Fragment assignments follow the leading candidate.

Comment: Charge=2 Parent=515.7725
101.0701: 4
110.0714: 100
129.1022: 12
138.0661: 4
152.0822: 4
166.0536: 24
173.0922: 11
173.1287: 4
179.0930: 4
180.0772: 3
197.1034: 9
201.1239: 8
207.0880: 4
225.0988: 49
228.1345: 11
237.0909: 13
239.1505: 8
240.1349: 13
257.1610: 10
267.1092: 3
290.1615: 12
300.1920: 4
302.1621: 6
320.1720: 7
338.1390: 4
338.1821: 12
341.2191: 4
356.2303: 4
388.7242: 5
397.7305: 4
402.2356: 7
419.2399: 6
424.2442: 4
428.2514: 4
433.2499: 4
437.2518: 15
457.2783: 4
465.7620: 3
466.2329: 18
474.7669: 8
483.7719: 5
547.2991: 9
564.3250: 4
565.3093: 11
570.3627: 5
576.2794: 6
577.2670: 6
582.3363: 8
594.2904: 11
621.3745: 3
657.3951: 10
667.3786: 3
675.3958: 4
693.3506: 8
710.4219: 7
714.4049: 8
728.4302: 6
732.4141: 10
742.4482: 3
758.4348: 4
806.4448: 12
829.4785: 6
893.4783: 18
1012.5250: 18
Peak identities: 166.0536 -> y1 | 237.0909 -> y2 | 338.1390 -> y3 | 466.2329 -> y4 | 594.2904 -> y5 | 806.4448 -> y7 | 893.4783 -> y8 | 225.0988 -> b2 | 338.1821 -> b3 | 437.2518 -> b4 | 565.3093 -> b5 | 397.7305 -> b7++ | 433.2499 -> b8++ | 173.0922 -> y2-CH4SO | 402.2356 -> y4-CH4SO | 576.2794 -> y5-H2O | 577.2670 -> y5-NH3 | 742.4482 -> y7-CH4SO | 829.4785 -> y8-CH4SO | 207.0880 -> b2-H2O | 320.1720 -> b3-H2O | 419.2399 -> b4-H2O | 547.2991 -> b5-H2O | 675.3958 -> b6-H2O | 388.7242 -> b7-H2O++ | 424.2442 -> b8-H2O++ | 197.1034 -> a2 | 483.7719 -> prec-CH4SO++ | 173.1287 -> int SI-CO | 201.1239 -> int SI | 228.1345 -> int VQ | 257.1610 -> int QK | 300.1920 -> int SIV | 341.2191 -> int IVQ | 356.2303 -> int VQK | 428.2514 -> int SIVQ | 457.2783 -> int VQKT | 101.0701 -> imm. Q | 110.0714 -> imm. H
What it could be:
1. HSIVQKTAM[Oxidation] [99%]
Bond coverage: 8 of 8
Protein: Inositol 1,4,5-trisphosphate-gated calcium channel ITPR1 (ITPR1, Q14643)
Location: 1576-1584
Order not fixed by the main ion series: none

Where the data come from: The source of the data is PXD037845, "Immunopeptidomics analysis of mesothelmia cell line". The biological material was derived from Homo sapiens. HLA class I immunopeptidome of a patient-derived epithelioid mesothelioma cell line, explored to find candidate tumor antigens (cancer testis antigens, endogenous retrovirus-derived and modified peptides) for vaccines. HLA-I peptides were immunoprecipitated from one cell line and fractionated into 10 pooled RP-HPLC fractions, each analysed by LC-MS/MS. The peptides were analyzed without enzymatic digestion. MS instrument: Orbitrap Fusion.